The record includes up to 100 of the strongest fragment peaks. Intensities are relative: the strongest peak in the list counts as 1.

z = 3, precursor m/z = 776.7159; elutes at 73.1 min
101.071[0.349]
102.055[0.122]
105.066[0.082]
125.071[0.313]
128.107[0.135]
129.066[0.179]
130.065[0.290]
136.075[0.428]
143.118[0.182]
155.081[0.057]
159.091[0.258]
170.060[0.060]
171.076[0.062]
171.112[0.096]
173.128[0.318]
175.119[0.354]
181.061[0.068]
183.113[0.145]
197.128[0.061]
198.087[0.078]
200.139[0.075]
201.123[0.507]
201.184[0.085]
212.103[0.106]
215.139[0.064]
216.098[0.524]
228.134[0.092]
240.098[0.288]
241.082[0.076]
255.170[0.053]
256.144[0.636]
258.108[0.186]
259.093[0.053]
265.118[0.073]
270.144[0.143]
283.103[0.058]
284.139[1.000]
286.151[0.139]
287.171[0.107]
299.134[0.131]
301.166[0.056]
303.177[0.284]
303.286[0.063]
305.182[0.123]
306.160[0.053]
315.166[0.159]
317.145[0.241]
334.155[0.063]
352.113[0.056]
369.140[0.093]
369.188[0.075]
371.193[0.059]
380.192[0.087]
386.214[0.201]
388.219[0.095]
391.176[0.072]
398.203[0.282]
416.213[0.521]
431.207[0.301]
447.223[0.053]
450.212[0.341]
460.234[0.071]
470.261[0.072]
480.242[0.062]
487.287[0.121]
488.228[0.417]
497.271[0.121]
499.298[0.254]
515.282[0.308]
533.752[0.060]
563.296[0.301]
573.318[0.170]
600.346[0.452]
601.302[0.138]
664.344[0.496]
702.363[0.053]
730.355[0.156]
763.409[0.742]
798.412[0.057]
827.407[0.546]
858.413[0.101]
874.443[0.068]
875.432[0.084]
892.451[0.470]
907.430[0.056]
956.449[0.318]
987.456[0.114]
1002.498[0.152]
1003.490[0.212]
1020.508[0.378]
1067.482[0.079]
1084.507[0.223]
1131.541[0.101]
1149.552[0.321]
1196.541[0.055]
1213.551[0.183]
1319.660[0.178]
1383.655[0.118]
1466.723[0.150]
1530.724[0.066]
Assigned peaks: [(175.119, "y(1) +R"), (303.177, "y(2) +Q"), (450.212, "y(3) +M(+15.99)"), (563.296, "y(4) +L"), (664.344, "y(5) +T"), (827.407, "y(6) +Y"), (956.449, "y(7) +E"), (1084.507, "y(8) +Q"), (1213.551, "y(9) +E"), (1383.655, "y(11) +GI"), (1530.724, "y(12) +F"), (907.430, "y(14)^2+ +PW"), (201.123, "b(2) +VT"), (416.213, "b(4) +SQ"), (515.282, "b(5) +V"), (798.412, "b(7) +PW"), (1002.498, "b(9) +FG"), (286.151, "y(2)-NH3"), (386.214, "y(3)-CH4SO"), (499.298, "y(4)-CH4SO"), (600.346, "y(5)-CH4SO"), (763.409, "y(6)-CH4SO"), (892.451, "y(7)-CH4SO"), (1020.508, "y(8)-CH4SO"), (1067.482, "y(8)-NH3"), (533.752, "y(8)-H2O^2+"), (1149.552, "y(9)-CH4SO"), (1319.660, "y(11)-CH4SO"), (1466.723, "y(12)-CH4SO"), (875.432, "y(14)-CH4SO^2+"), (183.113, "b(2)-H2O"), (270.144, "b(3)-H2O"), (398.203, "b(4)-H2O"), (497.271, "b(5)-H2O"), (173.128, "a(2)"), (388.219, "a(4)"), (487.287, "a(5)"), (299.134, "internal TSQ-H2O"), (315.166, "internal SQV"), (317.145, "internal TSQ"), (371.193, "internal IEQ"), (391.176, "internal WFG"), (431.207, "internal PWF"), (447.223, "internal FGIE"), (488.228, "internal PWFG"), (730.355, "internal PWFGIE"), (101.071, "Imm-Q"), (102.055, "Imm-E"), (136.075, "Imm-Y"), (159.091, "Imm-W")]
Best candidate: VTSQVPWFGIEQEYTLM(+15.99)QR
Confidence: very high
Lower-ranked matches: -
Modifications: oxidation on M17
Chemical formula: C105H158N26O32S
Calculated mass: 2327.1256 Da
Share of listed intensity explained: 64%
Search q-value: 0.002
Stretches of unproven order: V1-T2, S3-Q4, P6-W7

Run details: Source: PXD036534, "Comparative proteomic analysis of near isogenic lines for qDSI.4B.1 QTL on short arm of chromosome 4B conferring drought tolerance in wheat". Material from Triticum aestivum was analysed. Experimental condition: strain: near-isogenic line pair qDSI.4B.1-8; material: flag leaf; time: 7 days after anthesis; fraction: 8. enzyme=trypsin. MS used: Q Exactive HF.